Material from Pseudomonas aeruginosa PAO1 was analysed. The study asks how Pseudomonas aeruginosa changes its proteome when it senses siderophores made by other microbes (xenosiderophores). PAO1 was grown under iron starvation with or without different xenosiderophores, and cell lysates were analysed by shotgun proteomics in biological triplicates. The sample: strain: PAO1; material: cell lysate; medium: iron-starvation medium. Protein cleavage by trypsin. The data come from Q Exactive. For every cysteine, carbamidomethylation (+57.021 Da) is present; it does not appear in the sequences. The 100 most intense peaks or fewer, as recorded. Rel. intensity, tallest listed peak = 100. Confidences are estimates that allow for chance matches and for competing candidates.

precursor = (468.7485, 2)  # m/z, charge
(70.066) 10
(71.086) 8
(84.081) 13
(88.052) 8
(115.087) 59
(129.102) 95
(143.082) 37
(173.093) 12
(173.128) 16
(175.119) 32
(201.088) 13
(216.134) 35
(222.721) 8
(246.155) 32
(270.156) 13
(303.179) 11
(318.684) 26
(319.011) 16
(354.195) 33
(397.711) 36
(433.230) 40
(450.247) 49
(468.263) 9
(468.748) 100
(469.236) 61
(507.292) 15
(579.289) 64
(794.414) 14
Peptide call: AASKEFGAR
Reliability: 0.99
Mods: none; Theoretical neutral mass: 935.4825 Da; Intensity explained: 64%; Protein match: Probable short-chain dehydrogenase (PA2918, Q9HZS9); Residues: 172-180; Taxon: Pseudomonas aeruginosa; Precursor neutral mass: 935.482 Da; Residues whose order the peaks leave open: none
Peak identities: 175.119 y(1), 246.155 y(2), 303.179 y(3), 450.247 y(4), 579.289 y(5), 354.195 y(6)^2, 794.414 y(7), 397.711 y(7)^2, 433.230 y(8)^2, 143.082 b(2), 115.087 a(2), 468.748 p^2, 216.134 int SK, 84.081 imm. K-NH3